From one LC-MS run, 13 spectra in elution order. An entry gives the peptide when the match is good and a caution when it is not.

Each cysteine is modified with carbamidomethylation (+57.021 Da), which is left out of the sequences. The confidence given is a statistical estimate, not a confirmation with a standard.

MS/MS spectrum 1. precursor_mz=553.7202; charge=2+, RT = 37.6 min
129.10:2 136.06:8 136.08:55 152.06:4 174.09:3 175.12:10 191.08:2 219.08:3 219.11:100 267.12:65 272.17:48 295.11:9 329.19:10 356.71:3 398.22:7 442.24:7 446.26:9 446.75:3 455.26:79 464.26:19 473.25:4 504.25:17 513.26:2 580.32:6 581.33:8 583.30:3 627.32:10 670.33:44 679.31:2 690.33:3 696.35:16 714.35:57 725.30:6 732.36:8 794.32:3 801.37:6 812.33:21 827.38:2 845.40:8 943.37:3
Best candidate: YMSGQTS(ph)PR
Assignment confidence: 95%
Other candidates: YMSGQT(ph)SPR (5%)
The doubt is over which residue is modified.
Mods: phosphorylation on S7
Annotated peaks, assuming the first: 267.12: a2; 714.35: y7-H3PO4; 136.08: imm. Y; 272.17: y2; 812.33: y7; 175.12: y1; 627.32: y6-H3PO4; 295.11: b2; 845.40: y8-H3PO4; 442.24: y4-H3PO4; 725.30: y6; 943.37: y8; 219.08: internal MS; 794.32: y7-H2O; 191.08: internal MS-CO

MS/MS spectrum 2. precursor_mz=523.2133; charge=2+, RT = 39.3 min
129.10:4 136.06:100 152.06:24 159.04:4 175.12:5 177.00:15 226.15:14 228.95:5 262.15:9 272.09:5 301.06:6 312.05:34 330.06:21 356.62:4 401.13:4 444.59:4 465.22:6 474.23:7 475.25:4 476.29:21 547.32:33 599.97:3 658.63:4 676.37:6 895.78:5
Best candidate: S(ph)DSEATISR
Assignment confidence: 60%
Other candidates: SDS(ph)EATISR (40%)
The doubt is over which residue is modified.
Annotated peaks, assuming the first: 547.32: y5; 476.29: y4; 262.15: y2; 474.23: parent-H3PO4++; 676.37: y6; 272.09: b3-H3PO4; 175.12: y1; 401.13: b4-H3PO4

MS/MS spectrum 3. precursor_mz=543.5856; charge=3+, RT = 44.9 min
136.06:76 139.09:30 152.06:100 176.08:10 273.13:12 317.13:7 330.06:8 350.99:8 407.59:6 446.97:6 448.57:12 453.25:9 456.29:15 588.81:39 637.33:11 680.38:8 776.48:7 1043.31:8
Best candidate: TSS(ph)PPSSPQHSPALR
Assignment confidence: 55%
Other candidates: TS(ph)SPPSSPQHSPALR (20%); T(ph)SSPPSSPQHSPALR (15%)
The doubt is over which residue is modified.
Annotated peaks, assuming the first: 588.81: y11++; 456.29: y4; 637.33: y12++; 453.25: y8++; 680.38: y6

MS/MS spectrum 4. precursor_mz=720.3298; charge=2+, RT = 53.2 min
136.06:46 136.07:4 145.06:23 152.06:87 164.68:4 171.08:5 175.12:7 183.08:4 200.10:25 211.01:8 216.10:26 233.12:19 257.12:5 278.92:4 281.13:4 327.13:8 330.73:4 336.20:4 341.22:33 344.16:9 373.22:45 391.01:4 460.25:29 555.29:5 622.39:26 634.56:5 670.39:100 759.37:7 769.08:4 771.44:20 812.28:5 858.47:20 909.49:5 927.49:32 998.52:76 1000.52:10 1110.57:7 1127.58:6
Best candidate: SGAQAS(ph)STPLSPTR
Assignment confidence: 98%
Other candidates: none in contention
Mods: phosphorylation on S6
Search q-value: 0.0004
Annotated peaks: 670.39: y6; 998.52: y10-H3PO4; 373.22: y3; 927.49: y9-H3PO4; 460.25: y4; 216.10: b3; 200.10: internal AQ; 145.06: b2; 858.47: y8; 771.44: y7; 344.16: b4; 327.13: b4-NH3; 175.12: y1; 257.12: internal GAQ

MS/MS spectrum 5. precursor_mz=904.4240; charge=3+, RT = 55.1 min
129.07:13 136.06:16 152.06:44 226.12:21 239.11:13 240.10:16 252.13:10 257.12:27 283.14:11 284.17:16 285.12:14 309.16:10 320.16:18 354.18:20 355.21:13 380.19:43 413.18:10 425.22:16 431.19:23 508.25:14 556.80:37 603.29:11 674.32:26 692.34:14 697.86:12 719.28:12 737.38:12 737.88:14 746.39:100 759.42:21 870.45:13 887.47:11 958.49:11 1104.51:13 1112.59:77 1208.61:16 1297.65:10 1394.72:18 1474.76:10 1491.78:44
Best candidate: SSQQPST(ph)PQQAPPGQPQQGTFVAHK
Assignment confidence: 60%
Other candidates: SSQQPS(ph)TPQQAPPGQPQQGTFVAHK (25%)
The doubt is over which residue is modified.
Annotated peaks, assuming the first: 746.39: y14++; 1112.59: y10; 1491.78: y14; 380.19: internal PPGQ; 556.80: y10++; 257.12: internal QQ; 431.19: b4; 759.42: y7; 226.12: internal QP; 354.18: internal QQP; 1394.72: y13; 284.17: y2; 425.22: internal PQQA; 737.88: y14-NH3++; 285.12: b3-H2O; 508.25: internal PGQPQ; 355.21: y3; 870.45: y8-NH3; 719.28: internal PST(ph)PQQ; 737.38: y14-H2O++; 697.86: y13++; 887.47: y8; 283.14: internal PGQ; 958.49: y18++; 1474.76: y14-NH3; 1297.65: y12; 252.13: internal PPG; 413.18: b4-H2O

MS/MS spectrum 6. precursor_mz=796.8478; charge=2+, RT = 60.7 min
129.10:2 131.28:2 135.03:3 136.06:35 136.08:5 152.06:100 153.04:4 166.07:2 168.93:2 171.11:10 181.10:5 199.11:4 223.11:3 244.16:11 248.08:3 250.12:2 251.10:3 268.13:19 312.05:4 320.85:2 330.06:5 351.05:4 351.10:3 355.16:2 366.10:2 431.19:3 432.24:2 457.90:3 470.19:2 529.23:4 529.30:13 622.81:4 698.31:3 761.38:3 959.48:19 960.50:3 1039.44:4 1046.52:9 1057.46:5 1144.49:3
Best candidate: YSPTSPTYS(ph)PTSPK
Assignment confidence: 95%
Other candidates: none in contention
Mods: phosphorylation on S9
Annotated peaks: 959.48: y9-H3PO4; 529.30: y5; 244.16: y2; 1046.52: y10-H3PO4; 1057.46: y9; 136.08: imm. Y; 529.23: y9++; 622.81: y12-H3PO4++; 1039.44: y9-H2O; 223.11: a2; 761.38: y7-H3PO4; 251.10: b2; 431.19: b4-H2O; 1144.49: y10; 432.24: y4; 129.10: y1-H2O

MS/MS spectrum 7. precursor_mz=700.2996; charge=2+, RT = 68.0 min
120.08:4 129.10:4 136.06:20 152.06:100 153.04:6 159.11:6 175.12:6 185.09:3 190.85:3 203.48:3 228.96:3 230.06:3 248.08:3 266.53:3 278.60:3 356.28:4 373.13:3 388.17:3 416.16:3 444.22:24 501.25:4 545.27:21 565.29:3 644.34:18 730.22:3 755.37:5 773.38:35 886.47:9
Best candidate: SVS(ph)CIEVTPGDR
Assignment confidence: 65%
Other candidates: S(ph)VSCIEVTPGDR (35%)
The doubt is over which residue is modified.
Annotated peaks, assuming the first: 773.38: y7; 444.22: y4; 545.27: y5; 644.34: y6; 886.47: y8; 175.12: y1; 159.11: a2; 755.37: y7-H2O; 416.16: b4-H3PO4

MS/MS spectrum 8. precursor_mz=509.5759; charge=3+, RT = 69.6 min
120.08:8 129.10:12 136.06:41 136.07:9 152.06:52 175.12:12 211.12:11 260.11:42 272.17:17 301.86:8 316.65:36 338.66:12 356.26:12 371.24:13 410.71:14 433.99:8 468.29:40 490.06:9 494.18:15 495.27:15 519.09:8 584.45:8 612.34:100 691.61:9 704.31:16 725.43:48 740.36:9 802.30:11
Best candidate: RS(ph)TS(ph)PIIGSPPVR
Assignment confidence: 55%
Other candidates: RST(ph)S(ph)PIIGSPPVR (35%); RS(ph)T(ph)SPIIGSPPVR (10%)
The doubt is over which residue is modified.
Annotated peaks, assuming the first: 612.34: y6; 725.43: y7; 468.29: y4; 704.31: b6-H3PO4; 494.18: b4-H3PO4; 371.24: y3; 175.12: y1; 802.30: b6

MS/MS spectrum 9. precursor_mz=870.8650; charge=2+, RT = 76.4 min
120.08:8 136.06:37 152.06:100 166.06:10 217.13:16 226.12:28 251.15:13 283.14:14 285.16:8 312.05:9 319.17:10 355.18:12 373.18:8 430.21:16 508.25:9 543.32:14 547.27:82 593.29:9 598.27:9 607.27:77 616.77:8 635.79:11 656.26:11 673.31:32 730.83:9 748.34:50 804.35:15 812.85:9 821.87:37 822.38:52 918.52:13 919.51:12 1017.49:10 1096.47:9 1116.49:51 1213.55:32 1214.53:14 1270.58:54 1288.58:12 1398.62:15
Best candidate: FPQGPPSQMGS(ph)PMGSR
Assignment confidence: 99%
Other candidates: none in contention
Mods: phosphorylation on S11
Annotated peaks: 547.27: y5; 607.27: y12-H3PO4++; 1270.58: y13-H3PO4; 822.38: b8-NH3; 1116.49: y11-H3PO4; 748.34: y15-H3PO4++; 821.87: parent-H3PO4++; 1213.55: y12-H3PO4; 673.31: y7-H3PO4; 226.12: internal PQ; 430.21: b4; 217.13: a2; 804.35: y8-H3PO4; 1398.62: y14-H3PO4; 283.14: internal PQG; 355.18: b3-H2O; 656.26: y12++; 635.79: y13-H3PO4++; 319.17: y3; 373.18: b3; 120.08: imm. F

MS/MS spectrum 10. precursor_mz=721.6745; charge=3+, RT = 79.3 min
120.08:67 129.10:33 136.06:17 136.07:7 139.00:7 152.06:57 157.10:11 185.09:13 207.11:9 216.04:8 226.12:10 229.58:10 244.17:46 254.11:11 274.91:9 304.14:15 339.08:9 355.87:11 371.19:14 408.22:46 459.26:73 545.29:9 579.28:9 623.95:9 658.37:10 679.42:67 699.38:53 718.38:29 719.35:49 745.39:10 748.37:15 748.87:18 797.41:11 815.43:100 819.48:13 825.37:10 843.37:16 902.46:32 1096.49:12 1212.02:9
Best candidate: S(ph)PHQLLSPSSFSPSATPSQK
Assignment confidence: 85%
Other candidates: none in contention
Mods: phosphorylation on S1
Annotated peaks: 815.43: y8; 459.26: y4; 120.08: imm. F; 408.22: y8++; 129.10: y1-H2O; 902.46: y9; 718.38: y7; 843.37: b7; 304.14: b3-H3PO4; 185.09: internal SP; 1096.49: b10-H2O; 797.41: y8-H2O; 157.10: internal SP-CO; 658.37: b6-H3PO4; 825.37: b7-H2O; 745.39: b7-H3PO4; 545.29: b5-H3PO4

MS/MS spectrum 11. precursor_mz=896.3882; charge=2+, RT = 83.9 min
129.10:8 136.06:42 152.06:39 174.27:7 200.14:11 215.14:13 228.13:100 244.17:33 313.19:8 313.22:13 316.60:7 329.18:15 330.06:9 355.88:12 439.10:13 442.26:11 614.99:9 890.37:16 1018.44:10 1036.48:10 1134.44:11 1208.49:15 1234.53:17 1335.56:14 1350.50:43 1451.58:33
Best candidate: GGLLTSEEDSGFSTS(ph)PK
Assignment confidence: 80%
Other candidates: GGLLTSEEDSGFS(ph)TSPK (5%)
The doubt is over which residue is modified.
Annotated peaks, assuming the first: 228.13: b3; 1350.50: y12; 244.17: y2; 1451.58: y13; 890.37: y8; 215.14: internal LT; 442.26: b5; 200.14: a3; 1134.44: y10; 129.10: y1-H2O; 313.19: y3-H3PO4

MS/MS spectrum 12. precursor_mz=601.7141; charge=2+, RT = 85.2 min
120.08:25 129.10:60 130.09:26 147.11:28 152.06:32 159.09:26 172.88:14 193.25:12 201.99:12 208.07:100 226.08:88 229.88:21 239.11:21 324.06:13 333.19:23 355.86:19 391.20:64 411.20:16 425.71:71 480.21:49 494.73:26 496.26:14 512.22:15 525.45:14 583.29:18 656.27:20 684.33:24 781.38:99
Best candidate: S(ph)SS(ph)PTSYWK
Assignment confidence: 65%
Other candidates: SS(ph)S(ph)PTSYWK (30%)
The doubt is over which residue is modified.
Annotated peaks, assuming the first: 781.38: y6; 425.71: y7-H3PO4++; 391.20: y6++; 129.10: y1-H2O; 147.11: y1; 130.09: y1-NH3; 159.09: imm. W; 684.33: y5; 333.19: y2; 583.29: y4; 496.26: y3; 324.06: b3-H3PO4

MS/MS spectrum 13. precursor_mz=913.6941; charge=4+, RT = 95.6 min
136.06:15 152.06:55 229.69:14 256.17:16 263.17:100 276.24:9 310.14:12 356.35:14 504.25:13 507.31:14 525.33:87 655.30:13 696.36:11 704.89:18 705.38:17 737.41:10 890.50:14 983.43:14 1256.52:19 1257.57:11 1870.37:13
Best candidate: KQDAET(ph)PPPPDPPAPETLLAPPPLPST(ph)PDPPRR
Assignment confidence: 45%
Other candidates: KQDAET(ph)PPPPDPPAPETLLAPPPLPS(ph)TPDPPRR (15%)
The doubt is over which residue is modified.
Annotated peaks, assuming the first: 263.17: y4++; 525.33: y4; 1256.52: b11; 704.89: y13-H3PO4++; 507.31: y4-H2O; 655.30: b6-H3PO4; 504.25: internal PPPPD; 310.14: internal PPD; 737.41: y6

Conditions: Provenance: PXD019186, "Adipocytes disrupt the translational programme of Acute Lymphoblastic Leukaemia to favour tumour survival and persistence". The sample under study is from Homo sapiens. Sample conditions: strain: Nalm-6; material: leukaemia cells isolated from co-culture; health: acute lymphoblastic leukaemia; medium: RPMI 1640 with 10% FBS; extract: phosphopeptides (TiO2 enrichment). The proteins were cleaved with trypsin. Run on Q Exactive, fragmented with HCD.